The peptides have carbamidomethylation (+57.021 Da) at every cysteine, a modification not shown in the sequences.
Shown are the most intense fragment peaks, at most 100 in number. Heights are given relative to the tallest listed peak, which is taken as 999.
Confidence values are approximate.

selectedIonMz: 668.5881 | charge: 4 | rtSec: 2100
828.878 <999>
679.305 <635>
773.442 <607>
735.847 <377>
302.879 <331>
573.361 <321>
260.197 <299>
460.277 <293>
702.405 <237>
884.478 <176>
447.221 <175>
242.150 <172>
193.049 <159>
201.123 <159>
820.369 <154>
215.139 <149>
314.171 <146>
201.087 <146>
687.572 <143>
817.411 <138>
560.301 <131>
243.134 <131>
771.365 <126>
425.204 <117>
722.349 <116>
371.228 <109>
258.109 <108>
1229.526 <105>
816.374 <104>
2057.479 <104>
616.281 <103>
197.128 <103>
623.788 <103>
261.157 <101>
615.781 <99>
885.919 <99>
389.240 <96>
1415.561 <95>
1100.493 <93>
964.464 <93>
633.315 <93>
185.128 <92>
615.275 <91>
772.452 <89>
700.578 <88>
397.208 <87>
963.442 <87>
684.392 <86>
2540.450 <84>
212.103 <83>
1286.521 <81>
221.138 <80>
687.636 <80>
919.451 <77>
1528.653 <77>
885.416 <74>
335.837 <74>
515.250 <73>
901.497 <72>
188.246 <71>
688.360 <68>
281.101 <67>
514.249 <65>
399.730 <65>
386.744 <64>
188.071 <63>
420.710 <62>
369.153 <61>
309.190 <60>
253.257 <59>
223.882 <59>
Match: KLEGDASDFHEQIADLQAQ[+0.9840]IAELK as its M+1 isotope
Confidence: 90%
Calculated monoisotopic mass: 2669.3184 Da; Explained intensity: 61%; Backbone bonds with an ion: 16 of 23; From protein: Myosin-11 (Myh11, O08638); Neutral mass: 2670.323 Da (M+1 peak); Order not shown by the fragments: K1-E3, G4-D8, L23-K24
What each peak is:
b15²⁺	828.878
b12²⁺	679.305
y7	773.442
b13²⁺	735.847
y5	573.361
y2	260.197
y4	460.277
y6	702.405
y8-NH3	884.478
internal-QI	242.150
b15-NH3²⁺	820.369
internal-LE-CO	215.139
internal-AQ[+0.9840]I	314.171
internal-AQ[+0.9840]	201.087
internal-LE	243.134
b14²⁺	771.365
b3	371.228
internal-EQ	258.109
b8	816.374
b11²⁺ iso2	616.281
b11²⁺ iso1	615.781
b16²⁺ iso1	885.919
y3	389.240
b10	1100.493
internal-IA	185.128
b11²⁺	615.275
b9	963.442
y6-H2O	684.392
b16²⁺	885.416
y8	901.497

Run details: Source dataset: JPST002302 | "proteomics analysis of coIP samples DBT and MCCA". The biological material was derived from Mus musculus. Experimental condition: treatment: IgG control pull-down. Protease for the digest: trypsin. Acquisition: HCD on Q Exactive.